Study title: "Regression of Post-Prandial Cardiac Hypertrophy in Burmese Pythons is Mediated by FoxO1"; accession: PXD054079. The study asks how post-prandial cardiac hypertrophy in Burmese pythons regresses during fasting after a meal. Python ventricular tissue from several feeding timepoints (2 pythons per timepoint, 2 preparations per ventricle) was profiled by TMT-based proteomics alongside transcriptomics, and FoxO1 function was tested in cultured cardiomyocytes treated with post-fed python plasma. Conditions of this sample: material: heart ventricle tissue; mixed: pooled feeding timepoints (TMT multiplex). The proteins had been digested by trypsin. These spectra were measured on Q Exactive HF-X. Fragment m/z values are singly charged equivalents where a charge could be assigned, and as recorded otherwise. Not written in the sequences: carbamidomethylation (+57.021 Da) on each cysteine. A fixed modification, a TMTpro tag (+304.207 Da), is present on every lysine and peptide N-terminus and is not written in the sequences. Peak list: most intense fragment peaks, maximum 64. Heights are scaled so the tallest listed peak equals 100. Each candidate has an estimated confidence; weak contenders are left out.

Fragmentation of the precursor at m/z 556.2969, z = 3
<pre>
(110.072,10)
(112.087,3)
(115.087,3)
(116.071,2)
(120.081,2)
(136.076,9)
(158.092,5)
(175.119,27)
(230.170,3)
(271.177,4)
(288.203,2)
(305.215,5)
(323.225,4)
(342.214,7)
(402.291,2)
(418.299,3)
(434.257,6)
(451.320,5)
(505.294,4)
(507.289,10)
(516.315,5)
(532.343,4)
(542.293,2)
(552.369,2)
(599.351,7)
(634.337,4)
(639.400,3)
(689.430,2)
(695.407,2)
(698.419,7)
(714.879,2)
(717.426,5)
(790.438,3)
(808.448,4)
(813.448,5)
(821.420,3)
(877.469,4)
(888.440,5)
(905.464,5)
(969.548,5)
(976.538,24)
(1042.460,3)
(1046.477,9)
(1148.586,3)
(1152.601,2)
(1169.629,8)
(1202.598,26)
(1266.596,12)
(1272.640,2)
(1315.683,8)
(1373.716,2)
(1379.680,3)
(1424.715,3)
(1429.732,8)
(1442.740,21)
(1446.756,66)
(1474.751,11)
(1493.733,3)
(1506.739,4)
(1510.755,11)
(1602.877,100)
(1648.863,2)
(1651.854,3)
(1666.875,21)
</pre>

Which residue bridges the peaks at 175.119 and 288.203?
The match is leucine or isoleucine (L/I): gap 113.084, residue mass 113.084.

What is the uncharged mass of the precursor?
The m/z less the proton mass (1.00728), all multiplied by 3, is 1665.869 Da.

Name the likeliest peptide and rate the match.
EAERDVM[Oxidation]DLLR [secure]

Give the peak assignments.
175.12: y1; 288.20: y2; 516.32: y4; 434.26: b1; 505.29: b2; 634.34: b3; 790.44: b4; 905.46: b5; 1266.60: b8; 1379.68: b9; 158.09: y1-NH3; 271.18: y2-NH3; 599.35: y5-CH4SO; 698.42: y6-CH4SO; 813.45: y7-CH4SO; 969.55: y8-CH4SO; 1169.63: y10-CH4SO; 888.44: b5-NH3; 1202.60: b8-CH4SO; 1315.68: b9-CH4SO; 1474.75: b10-H2O; 877.47: a5; 1666.88: parent; 112.09: R-NH3 immonium; 305.22: cleaved tag

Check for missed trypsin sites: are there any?
1 in total, after R4.